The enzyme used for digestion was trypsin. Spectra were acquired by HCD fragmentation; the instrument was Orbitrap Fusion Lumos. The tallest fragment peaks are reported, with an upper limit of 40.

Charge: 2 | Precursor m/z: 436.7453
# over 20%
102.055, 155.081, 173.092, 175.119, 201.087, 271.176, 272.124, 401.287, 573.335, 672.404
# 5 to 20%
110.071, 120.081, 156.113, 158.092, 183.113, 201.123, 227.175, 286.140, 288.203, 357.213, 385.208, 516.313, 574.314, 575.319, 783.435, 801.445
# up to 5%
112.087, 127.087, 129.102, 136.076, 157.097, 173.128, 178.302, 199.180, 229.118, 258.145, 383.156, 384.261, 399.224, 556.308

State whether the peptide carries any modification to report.
No modifications to list.

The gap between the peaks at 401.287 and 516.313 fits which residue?
It works out to 115.026, which fits aspartate (D) (residue mass 115.027).

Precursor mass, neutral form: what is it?
871.476 Da, where the mass equals 2 times (m/z − 1.00728).

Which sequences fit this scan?
AEVGDILR - very high, 99%

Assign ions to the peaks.
immonium E (102.06), immonium R-NH3 (112.09), int VG-CO (129.10), int VG (157.10), y1-NH3 (158.09), a2 (173.09), y1 (175.12), int IL-CO (199.18), b2 (201.09), int EV-CO (201.12), int IL (227.18), int EV (229.12), y2-NH3 (271.18), int VGD (272.12), int EVG (286.14), y2 (288.20), y3-NH3 (384.26), int VGDI (385.21), int GDIL (399.22), y3 (401.29), y4 (516.31), y5-NH3 (556.31), y5 (573.34), y6 (672.40), y7-H2O (783.44), y7 (801.45)